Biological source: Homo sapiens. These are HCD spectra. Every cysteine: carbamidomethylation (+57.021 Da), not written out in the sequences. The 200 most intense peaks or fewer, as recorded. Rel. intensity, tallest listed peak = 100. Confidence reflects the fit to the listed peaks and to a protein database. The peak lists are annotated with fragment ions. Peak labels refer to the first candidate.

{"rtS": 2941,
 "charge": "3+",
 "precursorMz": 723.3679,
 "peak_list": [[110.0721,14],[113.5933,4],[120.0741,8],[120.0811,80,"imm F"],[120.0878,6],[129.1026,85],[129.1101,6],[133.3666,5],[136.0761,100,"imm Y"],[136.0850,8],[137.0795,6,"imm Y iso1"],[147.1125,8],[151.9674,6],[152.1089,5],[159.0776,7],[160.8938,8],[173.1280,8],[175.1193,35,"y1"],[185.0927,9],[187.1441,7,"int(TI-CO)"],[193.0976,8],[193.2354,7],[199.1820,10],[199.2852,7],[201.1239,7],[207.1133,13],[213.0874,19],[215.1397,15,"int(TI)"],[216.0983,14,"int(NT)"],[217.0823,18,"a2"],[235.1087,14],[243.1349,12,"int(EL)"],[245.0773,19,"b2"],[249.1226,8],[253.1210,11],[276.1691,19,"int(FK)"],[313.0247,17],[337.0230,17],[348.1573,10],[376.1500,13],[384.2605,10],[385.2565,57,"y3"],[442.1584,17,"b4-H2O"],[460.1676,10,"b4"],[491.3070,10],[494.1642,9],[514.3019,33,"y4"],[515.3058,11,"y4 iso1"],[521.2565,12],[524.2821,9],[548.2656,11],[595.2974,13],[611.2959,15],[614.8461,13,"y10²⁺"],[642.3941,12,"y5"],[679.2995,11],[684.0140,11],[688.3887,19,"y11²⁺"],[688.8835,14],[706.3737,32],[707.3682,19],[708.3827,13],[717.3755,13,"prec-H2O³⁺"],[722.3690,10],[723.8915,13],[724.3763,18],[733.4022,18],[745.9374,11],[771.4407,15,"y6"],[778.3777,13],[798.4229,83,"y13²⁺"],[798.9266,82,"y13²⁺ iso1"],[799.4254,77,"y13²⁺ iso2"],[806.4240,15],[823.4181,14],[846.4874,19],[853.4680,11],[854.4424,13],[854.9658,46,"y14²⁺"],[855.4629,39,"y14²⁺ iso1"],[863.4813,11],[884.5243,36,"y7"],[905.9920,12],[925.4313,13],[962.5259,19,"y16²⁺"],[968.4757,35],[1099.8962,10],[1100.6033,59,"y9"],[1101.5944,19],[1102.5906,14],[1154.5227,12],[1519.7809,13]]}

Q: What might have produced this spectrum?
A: DENTIGYFKSELEKEPLR
ID confidence: almost certain, 99%

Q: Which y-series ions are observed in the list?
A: y1, y3, y4, y5, y6, y7, y9, y10, y11, y13, y14 and y16.